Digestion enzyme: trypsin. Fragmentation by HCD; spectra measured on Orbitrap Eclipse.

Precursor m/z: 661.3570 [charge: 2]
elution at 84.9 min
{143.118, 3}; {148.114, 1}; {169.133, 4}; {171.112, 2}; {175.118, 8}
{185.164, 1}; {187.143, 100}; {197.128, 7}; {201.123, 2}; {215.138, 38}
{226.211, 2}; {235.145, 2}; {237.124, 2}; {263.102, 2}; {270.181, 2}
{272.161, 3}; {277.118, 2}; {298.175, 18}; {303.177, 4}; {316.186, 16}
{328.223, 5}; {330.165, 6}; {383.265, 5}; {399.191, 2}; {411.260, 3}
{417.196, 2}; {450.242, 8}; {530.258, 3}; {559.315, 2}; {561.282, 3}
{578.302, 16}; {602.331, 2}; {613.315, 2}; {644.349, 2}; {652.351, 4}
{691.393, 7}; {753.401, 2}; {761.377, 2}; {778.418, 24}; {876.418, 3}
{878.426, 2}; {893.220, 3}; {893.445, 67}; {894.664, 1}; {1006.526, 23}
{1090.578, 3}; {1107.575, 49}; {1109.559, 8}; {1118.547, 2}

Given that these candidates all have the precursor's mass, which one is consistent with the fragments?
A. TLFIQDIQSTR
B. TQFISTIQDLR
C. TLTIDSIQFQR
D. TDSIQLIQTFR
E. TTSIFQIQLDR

C
b and y ions matched to peaks: 3 for A, 1 for B, 11 for C, 2 for D and 1 for E.

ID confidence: firm, 99%
Assigned peaks:
- 175.118: y1
- 303.177: y2
- 450.242: y3
- 578.302: y4
- 691.393: y5
- 778.418: y6
- 893.445: y7
- 1006.526: y8
- 1107.575: y9
- 215.138: b2
- 316.186: b3
- 561.282: y4-NH3
- 876.418: y7-NH3
- 197.128: b2-H2O
- 298.175: b3-H2O
- 411.260: b4-H2O
- 613.315: b6-H2O
- 187.143: a2
- 652.351: prec-H2O^2+
- 201.123: SI internal
- 328.223: LTI internal
- 330.165: TID internal
- 417.196: TIDS internal